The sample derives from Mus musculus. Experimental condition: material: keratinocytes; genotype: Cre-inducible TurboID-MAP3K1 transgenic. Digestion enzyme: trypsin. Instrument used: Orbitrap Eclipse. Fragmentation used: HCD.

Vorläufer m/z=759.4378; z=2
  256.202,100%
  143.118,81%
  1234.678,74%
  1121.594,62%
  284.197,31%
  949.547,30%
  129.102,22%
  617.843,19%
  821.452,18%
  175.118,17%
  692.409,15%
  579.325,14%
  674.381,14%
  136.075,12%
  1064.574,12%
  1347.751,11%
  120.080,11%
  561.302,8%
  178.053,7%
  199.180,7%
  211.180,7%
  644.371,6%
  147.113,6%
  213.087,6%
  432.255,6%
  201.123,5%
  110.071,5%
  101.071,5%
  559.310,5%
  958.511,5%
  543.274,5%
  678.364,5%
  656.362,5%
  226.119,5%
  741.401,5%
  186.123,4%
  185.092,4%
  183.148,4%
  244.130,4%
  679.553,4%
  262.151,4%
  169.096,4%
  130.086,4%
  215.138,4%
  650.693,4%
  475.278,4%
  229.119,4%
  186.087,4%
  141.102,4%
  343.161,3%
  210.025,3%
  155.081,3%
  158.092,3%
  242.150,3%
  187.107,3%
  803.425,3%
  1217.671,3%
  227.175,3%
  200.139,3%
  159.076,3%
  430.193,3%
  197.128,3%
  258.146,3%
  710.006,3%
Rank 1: [Carbamidomethyl]-LIIGDKEIFGISR, highly likely, 85%; or anything else, less likely, 15%
Mods: carbamidomethylation on the N-terminus
Theoretical neutral mass: 1516.8613 Da
Precursor error: -0.2 ppm
Organism: Escherichia coli
Observed mass: 1516.861 Da
Fragment ions: 256.202 is a2, 143.118 is a1, 1234.678 is y11, 1121.594 is y10, 284.197 is b2, 949.547 is y8, 617.843 is y11++, 821.452 is y7, 175.118 is y1, 692.409 is y6, 579.325 is y5, 674.381 is y12++, 1064.574 is y9, 1347.751 is y12, 120.080 is imm(F), 561.302 is y10++, 199.180 is internal II-CO, 432.255 is y4, 201.123 is internal IS, 244.130 is internal DK, 262.151 is y2, 475.278 is y8++, 158.092 is y1-NH3, 227.175 is internal II, 430.193 is internal GDKE, 258.146 is internal KE